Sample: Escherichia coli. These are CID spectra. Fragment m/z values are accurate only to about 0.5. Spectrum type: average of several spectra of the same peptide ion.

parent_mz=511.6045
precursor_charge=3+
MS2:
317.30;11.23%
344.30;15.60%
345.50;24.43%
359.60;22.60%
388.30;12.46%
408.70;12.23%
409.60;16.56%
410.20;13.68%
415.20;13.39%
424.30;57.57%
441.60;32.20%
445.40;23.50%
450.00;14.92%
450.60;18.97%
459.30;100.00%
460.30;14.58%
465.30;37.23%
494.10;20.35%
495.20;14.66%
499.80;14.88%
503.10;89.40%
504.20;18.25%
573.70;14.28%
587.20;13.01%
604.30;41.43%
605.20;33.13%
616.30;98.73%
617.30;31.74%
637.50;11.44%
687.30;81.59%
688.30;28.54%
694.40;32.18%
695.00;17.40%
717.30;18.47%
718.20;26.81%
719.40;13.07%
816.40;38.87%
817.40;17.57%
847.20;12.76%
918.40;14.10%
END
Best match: C[Carbamidomethyl]KDSILEAIDAGIK
Probability: 99%
Modified residues: carbamidomethylation on C1 | Elemental formula: C65H113N17O23S | Calculated monoisotopic mass: 1531.7916 Da | Matched intensity: 61% | Bonds covered: 8 of 13 | Protein: Succinate--CoA ligase [ADP-forming] subunit alpha (sucD, P0AGE9) | Residues: 78-91 | Species: Escherichia coli
Fragment ions:
y3: 317.30
y7^2: 344.30
y4: 388.30
y8^2: 408.70
b8^2: 459.30
y9^2: 465.30
y5: 503.10
y5 isotope: 504.20
b10^2: 573.70
b5-NH3: 587.20
b5: 604.30
y6: 616.30
y6 isotope: 617.30
b12^2: 637.50
y7: 687.30
y7 isotope: 688.30
b6: 717.30
y8: 816.40
y8 isotope: 817.40